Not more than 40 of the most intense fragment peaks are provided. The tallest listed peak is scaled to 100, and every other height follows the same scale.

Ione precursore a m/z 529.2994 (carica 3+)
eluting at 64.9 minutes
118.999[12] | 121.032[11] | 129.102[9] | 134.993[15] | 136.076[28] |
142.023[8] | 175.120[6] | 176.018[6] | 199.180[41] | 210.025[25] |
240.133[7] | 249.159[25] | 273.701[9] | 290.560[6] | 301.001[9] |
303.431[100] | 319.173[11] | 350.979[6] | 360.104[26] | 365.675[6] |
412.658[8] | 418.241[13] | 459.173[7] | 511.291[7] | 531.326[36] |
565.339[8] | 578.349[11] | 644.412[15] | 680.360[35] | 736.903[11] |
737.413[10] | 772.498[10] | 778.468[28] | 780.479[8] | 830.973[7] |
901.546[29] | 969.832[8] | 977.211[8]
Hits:
* LLDDEVEKILVSGR: 99%
Protein match: Uncharacterized protein, isoform A (Dvir\GJ19941, B4LMZ0)
Species: Drosophila virilis
Neutral mass: 1584.876 Da
Residues the ladder does not order: E5-V6, S12-G13
Labelled peaks:
118.999[12] "?" | 121.032[11] "?" | 129.102[9] "?" | 134.993[15] "?" | 136.076[28] "?" |
142.023[8] "?" | 175.120[6] "y1" | 176.018[6] "?" | 199.180[41] "a2" | 210.025[25] "?" |
240.133[7] "?" | 249.159[25] "?" | 273.701[9] "?" | 290.560[6] "?" | 301.001[9] "?" |
303.431[100] "?" | 319.173[11] "y3" | 350.979[6] "?" | 360.104[26] "internal-DDE" | 365.675[6] "?" |
412.658[8] "?" | 418.241[13] "y4" | 459.173[7] "internal-DDEV" | 511.291[7] "?" | 531.326[36] "y5" |
565.339[8] "y10(2+)" | 578.349[11] "?" | 644.412[15] "y6" | 680.360[35] "y12(2+)" | 736.903[11] "y13(2+)" |
737.413[10] "?" | 772.498[10] "y7" | 778.468[28] "?" | 780.479[8] "?" | 830.973[7] "?" |
901.546[29] "y8" | 969.832[8] "?" | 977.211[8] "?"

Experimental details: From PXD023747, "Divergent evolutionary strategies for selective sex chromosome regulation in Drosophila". Sample: Drosophila virilis. Conditions of this sample: treatment: FLAG pull-down of MSL2vir-FLAG; extract: anti-FLAG affinity purification, on-bead tryptic digest. Protease used: trypsin. Spectra were acquired by HCD fragmentation; the instrument was Q Exactive HF.